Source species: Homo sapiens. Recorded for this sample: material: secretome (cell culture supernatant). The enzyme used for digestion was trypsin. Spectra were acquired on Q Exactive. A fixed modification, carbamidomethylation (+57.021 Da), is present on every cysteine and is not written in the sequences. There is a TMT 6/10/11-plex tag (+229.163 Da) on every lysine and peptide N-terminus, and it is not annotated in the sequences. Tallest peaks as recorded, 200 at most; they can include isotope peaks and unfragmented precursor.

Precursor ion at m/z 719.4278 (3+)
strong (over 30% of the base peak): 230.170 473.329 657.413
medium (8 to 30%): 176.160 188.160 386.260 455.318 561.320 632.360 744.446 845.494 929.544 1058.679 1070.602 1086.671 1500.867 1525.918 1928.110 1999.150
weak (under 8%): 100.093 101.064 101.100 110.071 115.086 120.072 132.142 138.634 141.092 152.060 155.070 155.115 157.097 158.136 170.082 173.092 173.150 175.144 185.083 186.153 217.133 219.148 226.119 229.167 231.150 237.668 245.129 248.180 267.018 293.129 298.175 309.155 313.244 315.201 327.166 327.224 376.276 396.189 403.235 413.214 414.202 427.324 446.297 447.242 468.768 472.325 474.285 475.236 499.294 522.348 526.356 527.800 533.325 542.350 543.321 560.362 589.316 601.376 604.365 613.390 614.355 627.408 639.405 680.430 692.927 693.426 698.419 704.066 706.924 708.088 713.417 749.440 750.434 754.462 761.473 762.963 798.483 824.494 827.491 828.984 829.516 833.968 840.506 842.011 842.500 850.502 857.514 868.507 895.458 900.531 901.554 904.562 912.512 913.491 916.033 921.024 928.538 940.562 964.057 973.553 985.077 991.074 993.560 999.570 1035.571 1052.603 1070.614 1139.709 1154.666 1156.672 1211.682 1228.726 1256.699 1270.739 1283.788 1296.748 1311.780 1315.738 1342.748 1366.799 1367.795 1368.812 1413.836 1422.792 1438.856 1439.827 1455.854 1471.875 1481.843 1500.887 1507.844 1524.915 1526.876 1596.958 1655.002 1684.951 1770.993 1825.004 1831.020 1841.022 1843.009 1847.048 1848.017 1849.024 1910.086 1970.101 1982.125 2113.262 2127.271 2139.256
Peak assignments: y1 376.276; y2 473.329; y3 560.362; y4 657.413; y5 744.446; y6 845.494; y7 973.553; y8 1070.602; y10 1524.915; y10(2+) 762.963; y11(2+) 798.483; b1 327.224; b2 474.285; b3 561.320; b4 632.360; b6 1086.671; b8 1311.780; b9(2+) 706.924; b10(2+) 750.434; y2-H2O 455.318; y3-H2O 542.350; y4-H2O 639.405; y6-H2O 827.491; y8-H2O 1052.603; b3-H2O 543.321; b4-H2O 614.355; b10-H2O 1481.843; b12-NH3(2+) 833.968; a2 446.297; a3 533.325; a4 604.365; a6 1058.679; a8 1283.788; parent-H2O(3+) 713.417; int. PQT-H2O 309.155; int. PQT 327.166; int. PQTS 414.202; int. APK 526.356; int. SAPK 613.390; int. PKPQ 680.430; int. PKPQTS 868.507; cleaved tag 230.170
Rank 1: PFSAPKPQTSPSPK [very strong, 99%]
Modified residues: only the fixed ones | Theoretical neutral mass: 2155.2610 Da | Precursor mass error: +0.3 ppm | Bonds covered: 12 of 13 | Organism: Homo sapiens | Order not fixed by the main ion series: P5-K6